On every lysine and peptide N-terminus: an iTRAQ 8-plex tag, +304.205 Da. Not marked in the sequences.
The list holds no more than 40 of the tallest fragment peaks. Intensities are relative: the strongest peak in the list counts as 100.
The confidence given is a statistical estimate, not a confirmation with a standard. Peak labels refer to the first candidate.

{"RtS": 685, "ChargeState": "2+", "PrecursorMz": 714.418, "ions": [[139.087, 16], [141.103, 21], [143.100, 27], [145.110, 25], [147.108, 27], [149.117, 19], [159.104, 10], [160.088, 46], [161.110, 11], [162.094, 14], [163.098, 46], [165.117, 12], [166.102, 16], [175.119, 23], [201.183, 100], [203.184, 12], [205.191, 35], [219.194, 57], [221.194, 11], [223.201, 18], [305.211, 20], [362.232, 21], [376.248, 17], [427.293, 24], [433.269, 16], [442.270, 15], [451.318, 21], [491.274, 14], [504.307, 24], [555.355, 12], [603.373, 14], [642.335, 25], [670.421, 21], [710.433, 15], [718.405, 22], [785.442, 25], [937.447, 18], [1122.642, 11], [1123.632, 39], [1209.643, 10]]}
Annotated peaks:
- y1, 451.318
- y4, 710.433
- b1, 362.232
- b2, 433.269
- b3, 504.307
- b4, 603.373
- b5, 718.405
- intact tag, 305.211
Suggested sequence: GAAVDSATK
Assignment confidence: 0.90
Molecular formula: C47[13C]14H106N16[15N]2O20
Monoisotopic mass: 1426.8241 Da
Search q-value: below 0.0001
Taxon: Acanthochromis polyacanthus

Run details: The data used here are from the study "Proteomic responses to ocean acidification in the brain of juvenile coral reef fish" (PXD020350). Species sampled: Acanthochromis polyacanthus. Sample details: material: whole brain; time: juvenile, 5 weeks old; extract: protein, tryptic peptides, SCX fractionated; mixed channels: control and elevated CO2 (short-term, long-term, inter-generational) for sensitive and tolerant parental phenotypes. The protease here was trypsin. Instrument: Q Exactive HF.